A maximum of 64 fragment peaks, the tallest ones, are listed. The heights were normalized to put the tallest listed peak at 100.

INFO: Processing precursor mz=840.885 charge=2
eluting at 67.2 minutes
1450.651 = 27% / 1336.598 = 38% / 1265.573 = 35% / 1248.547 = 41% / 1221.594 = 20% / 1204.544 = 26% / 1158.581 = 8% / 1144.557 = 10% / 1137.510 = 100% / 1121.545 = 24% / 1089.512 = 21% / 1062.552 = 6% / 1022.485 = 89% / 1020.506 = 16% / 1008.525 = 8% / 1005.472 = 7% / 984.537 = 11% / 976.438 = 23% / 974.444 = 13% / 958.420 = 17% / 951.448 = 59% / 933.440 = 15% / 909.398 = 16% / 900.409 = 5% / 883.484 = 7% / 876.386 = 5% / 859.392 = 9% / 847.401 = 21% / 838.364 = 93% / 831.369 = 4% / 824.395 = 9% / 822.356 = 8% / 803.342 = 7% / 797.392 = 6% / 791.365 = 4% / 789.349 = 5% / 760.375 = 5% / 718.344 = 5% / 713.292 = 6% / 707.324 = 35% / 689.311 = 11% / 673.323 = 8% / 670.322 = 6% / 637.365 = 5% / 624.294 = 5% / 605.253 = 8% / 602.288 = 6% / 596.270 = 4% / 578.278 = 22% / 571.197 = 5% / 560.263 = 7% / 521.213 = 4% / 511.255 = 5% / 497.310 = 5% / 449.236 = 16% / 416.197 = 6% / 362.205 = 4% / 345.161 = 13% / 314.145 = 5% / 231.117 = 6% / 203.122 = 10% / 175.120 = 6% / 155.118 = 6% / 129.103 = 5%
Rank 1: VMNAQDALMEESNTK
Assignment confidence: 99%
Runners-up: none found
Theoretical neutral mass: 1679.7495 Da
Intensity explained: 63%
Bonds covered: 11 of 14
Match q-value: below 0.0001
Residues whose order the peaks leave open: V1-M2, N13-K15
Fragment assignments:
- 129.10: y1-18
- 203.12: a2
- 231.12: b2
- 314.15: int NAQ
- 345.16: b3
- 362.21: y3
- 416.20: b4
- 449.24: y4
- 560.26: y5-18
- 578.28: y5
- 689.31: y6-18
- 707.32: y6
- 713.29: b7-17
- 838.36: y7
- 933.44: y8-18
- 951.45: y8
- 974.44: b9
- 1022.49: y9
- 1137.51: y10
- 1248.55: y11-17
- 1265.57: y11
- 1336.60: y12
- 1450.65: y13

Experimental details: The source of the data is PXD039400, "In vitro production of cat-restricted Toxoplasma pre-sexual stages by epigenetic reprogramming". The study covers Homo sapiens and Toxoplasma gondii RH. The study tests whether the transcription factors AP2XII-1 and AP2XI-2 repress merozoite genes in Toxoplasma tachyzoites. Human fibroblasts were infected with an RH strain in which both factors carry auxin-inducible degrons. The cells were treated with indole-3-acetic acid for 24, 32 or 48 h or mock-treated, and whole-proteome changes were measured in three biological replicates per condition. Recorded for this sample: strain: RH AP2XII-1 mAID / AP2XI-2 mAID; material: infected human foreskin fibroblast cells; genotype: AP2XII-1 and AP2XI-2 conditional double knockdown (auxin-inducible degron); treatment: indole-3-acetic acid (AP2 depletion); time: 48 h; medium: DMEM with 10% fetal bovine serum. Protein digestion was performed with trypsin. The peptides were measured on Q Exactive HF.